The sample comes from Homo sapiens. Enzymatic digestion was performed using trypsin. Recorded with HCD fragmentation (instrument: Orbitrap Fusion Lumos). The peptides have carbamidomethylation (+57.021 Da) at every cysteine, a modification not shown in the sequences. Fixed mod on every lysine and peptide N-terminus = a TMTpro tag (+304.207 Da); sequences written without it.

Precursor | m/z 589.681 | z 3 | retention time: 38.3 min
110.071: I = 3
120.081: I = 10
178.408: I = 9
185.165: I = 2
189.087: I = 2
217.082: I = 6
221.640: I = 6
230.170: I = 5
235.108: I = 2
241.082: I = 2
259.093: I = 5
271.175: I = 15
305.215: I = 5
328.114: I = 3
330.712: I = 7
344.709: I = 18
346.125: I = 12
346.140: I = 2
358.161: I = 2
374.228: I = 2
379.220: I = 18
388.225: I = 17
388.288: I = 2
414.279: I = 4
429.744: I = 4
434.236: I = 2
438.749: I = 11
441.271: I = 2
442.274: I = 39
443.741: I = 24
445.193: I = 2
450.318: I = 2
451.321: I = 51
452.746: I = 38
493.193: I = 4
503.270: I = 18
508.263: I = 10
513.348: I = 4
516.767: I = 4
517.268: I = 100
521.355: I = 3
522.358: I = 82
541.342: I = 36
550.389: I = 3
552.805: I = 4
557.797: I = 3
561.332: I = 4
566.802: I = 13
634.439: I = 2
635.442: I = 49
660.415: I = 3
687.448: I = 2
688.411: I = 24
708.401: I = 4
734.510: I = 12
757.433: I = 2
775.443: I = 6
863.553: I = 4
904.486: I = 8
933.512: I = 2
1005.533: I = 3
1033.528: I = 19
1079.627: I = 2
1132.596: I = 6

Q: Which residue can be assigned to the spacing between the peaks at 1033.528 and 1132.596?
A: The spacing comes out at 99.068. That corresponds to valine (V), residue mass 99.068.

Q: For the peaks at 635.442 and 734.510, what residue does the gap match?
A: Gap of 99.068 observed, consistent with residue mass 99.068 for valine (V).

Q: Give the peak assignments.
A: {"b6²⁺": 517.268, "y2": 522.358, "y1": 451.321, "y3": 635.442, "b1": 442.274, "b5²⁺": 452.746, "b2": 541.342, "b5-H2O²⁺": 443.741, "b3": 688.411, "b6": 1033.528, "b4-H2O²⁺": 379.220, "b3²⁺": 344.709, "b4²⁺": 388.225, "b2²⁺": 271.175, "b7²⁺": 566.802, "y4": 734.510, "internal SEE": 346.125, "immonium F": 120.081, "b6-H2O²⁺": 508.263, "b5": 904.486, "b1²⁺": 221.640, "b4": 775.443, "internal SE": 217.082, "b7": 1132.596, "internal EE": 259.093, "intact tag": 305.215, "a1": 414.279, "y5": 863.553, "a2": 513.348, "internal FSEE": 493.193, "immonium H": 110.071, "internal SEE-H2O": 328.114, "a3": 660.415, "a6": 1005.533, "b7-H2O²⁺": 557.797, "internal EEV": 358.161, "b4-H2O": 757.433, "internal FS": 235.108, "y7": 1079.627, "internal SEEV": 445.193, "internal SE-CO": 189.087, "internal EE-H2O": 241.082}

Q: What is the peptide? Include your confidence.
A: HVFSEEVLAK
Chance of being right: 99%
Close rivals: none found

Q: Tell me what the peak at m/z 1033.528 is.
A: The m/z 1033.528 peak is b6, meaning the first 6 residues (HVFSEE), charge 1+.

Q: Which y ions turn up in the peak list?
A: y1, y2, y3, y4, y5 and y7.

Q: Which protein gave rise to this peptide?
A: Pentatricopeptide repeat-containing protein 2, mitochondrial (PTCD2, Q8WV60), residues 308 to 317.